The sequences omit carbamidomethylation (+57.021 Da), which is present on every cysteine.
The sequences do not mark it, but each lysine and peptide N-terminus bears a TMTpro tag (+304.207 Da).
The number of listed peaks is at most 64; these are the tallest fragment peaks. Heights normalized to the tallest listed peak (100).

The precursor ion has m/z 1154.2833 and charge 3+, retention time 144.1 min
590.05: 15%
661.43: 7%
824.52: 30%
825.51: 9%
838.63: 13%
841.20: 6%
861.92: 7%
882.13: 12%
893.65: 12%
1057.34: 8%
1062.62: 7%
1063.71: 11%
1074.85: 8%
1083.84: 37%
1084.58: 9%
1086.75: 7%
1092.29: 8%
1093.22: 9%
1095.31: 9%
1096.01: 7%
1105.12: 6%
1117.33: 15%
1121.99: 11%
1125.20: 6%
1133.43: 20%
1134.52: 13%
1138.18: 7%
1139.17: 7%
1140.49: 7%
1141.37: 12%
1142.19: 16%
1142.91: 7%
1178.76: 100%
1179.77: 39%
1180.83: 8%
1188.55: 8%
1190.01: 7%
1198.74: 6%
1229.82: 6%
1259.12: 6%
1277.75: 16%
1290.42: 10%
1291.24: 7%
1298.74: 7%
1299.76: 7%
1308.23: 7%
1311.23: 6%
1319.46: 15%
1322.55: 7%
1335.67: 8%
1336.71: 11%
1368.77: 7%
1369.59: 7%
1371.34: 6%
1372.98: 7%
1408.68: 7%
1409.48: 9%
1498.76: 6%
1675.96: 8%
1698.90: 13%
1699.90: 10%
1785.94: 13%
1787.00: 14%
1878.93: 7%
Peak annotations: 824.52: y4, 1178.76: y8, 590.05: y8++, 1277.75: y9, 1675.96: y13, 838.63: y13++, 882.13: y14++, 1229.82: y20++, 661.43: b4, 1188.55: b10, 1335.67: b11, 1498.76: b12, 1698.90: b14, 1785.94: b15, 893.65: b15++, 1142.19: b20++, 1319.46: b24++, 841.20: b14-H2O++, 1083.84: b19-H2O++, 1063.71: y17++ or y7-H2O, 825.51: y4 M+1, 1179.77: y8 M+1, 1699.90: b14 M+1, 1787.00: b15 M+1
Rank 1: TPASPSSANAFYSLSPSTLVPSGLPEFK (90%)
Mass error: -4.1 ppm
Matched intensity: 56%
Bonds covered: 10 of 27
Protein's organism: Homo sapiens
Neutral mass: 3459.828 Da
Order taken from the database: T1-S4, P5-A8, N9-A10, S13-L14, P16-L19, P21-L24, P25-K28

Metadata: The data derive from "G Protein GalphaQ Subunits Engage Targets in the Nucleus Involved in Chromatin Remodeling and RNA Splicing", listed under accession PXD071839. Sample organism: Homo sapiens. Recorded for this sample: strain: HEK293A; material: cells; extract: streptavidin pulldown of biotinylated proteins; multiplexed conditions: Galphaq(Q209L)-TurboID, Galphaq(wild type)-TurboID, TurboID-CaaX control. Protein cleavage by trypsin. Instrument and fragmentation method: Orbitrap Fusion, CID. MS2 resolution: low (0.5 m/z tolerance).